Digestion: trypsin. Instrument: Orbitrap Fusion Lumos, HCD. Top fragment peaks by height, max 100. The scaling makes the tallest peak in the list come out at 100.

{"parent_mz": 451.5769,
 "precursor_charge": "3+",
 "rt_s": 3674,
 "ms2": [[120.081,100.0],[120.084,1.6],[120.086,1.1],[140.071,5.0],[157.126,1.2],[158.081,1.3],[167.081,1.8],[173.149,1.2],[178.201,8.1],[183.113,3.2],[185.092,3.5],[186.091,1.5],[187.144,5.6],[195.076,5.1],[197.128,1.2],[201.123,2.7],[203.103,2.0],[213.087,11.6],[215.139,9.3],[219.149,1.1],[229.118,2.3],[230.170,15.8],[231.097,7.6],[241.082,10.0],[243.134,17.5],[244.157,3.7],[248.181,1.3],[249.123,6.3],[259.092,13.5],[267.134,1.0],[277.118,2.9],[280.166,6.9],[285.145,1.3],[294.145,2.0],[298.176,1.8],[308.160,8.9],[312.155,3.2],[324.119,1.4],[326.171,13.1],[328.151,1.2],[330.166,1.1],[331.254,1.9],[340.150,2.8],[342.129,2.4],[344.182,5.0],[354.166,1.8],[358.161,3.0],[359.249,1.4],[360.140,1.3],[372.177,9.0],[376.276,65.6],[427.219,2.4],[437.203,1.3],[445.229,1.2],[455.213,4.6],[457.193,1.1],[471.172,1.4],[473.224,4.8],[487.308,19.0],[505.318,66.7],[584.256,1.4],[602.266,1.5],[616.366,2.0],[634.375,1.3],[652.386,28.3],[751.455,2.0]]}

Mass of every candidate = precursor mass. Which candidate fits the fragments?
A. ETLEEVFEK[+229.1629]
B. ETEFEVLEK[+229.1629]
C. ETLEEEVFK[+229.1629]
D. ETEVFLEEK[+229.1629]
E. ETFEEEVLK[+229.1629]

Selected: A, ETLEEVFEK[+229.1629]. Totals of matched b and y ions: 8 for A, 4 for B, 6 for C, 4 for D and 2 for E.

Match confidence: 99%
Annotation:
120.081  imm. F
187.144  internal TL-CO
197.128  internal TL-H2O
201.123  internal EV-CO
203.103  a2
213.087  b2-H2O
215.139  internal TL
229.118  internal EV
230.170  whole tag
231.097  b2
241.082  internal EE-H2O
243.134  internal LE
244.157  y2-H2O^2
249.123  internal FE-CO
259.092  internal EE
277.118  internal FE
326.171  b3-H2O
340.150  internal EEV-H2O
344.182  b3
354.166  internal LEE-H2O
358.161  internal EEV
359.249  y1-NH3
372.177  internal LEE
376.276  y1
445.229  a4
455.213  b4-H2O
473.224  b4
487.308  y2-H2O
505.318  y2
584.256  b5-H2O
602.266  b5
634.375  y3-H2O
652.386  y3
751.455  y4